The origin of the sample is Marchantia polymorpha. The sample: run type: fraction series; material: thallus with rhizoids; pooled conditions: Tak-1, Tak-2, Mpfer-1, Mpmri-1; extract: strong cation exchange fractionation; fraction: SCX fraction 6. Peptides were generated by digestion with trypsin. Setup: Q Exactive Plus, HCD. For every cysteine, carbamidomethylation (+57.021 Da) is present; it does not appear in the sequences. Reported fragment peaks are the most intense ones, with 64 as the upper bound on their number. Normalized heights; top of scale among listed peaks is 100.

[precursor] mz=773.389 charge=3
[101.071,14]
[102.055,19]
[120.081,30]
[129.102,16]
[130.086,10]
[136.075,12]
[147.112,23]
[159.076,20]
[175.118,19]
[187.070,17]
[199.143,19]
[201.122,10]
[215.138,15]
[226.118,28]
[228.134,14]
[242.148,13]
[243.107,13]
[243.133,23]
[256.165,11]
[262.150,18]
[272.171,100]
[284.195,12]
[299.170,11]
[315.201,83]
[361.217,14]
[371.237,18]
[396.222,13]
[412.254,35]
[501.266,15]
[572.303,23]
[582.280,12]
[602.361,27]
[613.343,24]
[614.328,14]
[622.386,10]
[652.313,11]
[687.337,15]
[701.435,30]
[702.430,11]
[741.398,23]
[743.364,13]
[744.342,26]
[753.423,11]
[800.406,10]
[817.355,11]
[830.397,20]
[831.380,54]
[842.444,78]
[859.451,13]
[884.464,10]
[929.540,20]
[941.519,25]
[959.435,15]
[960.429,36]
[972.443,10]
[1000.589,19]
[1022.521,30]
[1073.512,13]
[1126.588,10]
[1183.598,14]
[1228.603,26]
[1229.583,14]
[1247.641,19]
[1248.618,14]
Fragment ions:
- 701.44: y6
- 602.36: y5
- 929.54: y8
- 175.12: y1
- 1247.64: y11
- 102.06: imm E
- 262.15: y2
- 361.22: y3
- 101.07: imm Q
- 256.17: b3
- 972.44: b10
Top hit: AALESSCPGVVSCADIVQIVSR, probability 90%
Explained intensity: 15%; Backbone bonds with an ion: 9 of 21; Residues the ladder does not order: A1-L3, E4-V10, S12-A14, D15-I16, Q18-I19
Likely interfering peptide: DAPQGLFASFTGGQVTQNQVPR, 3+, precursor 773.39. Ions: b2 187.07, y2 272.17, y3 371.24, y5 613.34, y6 741.40, y7 842.44, y8 941.52, y10 1126.59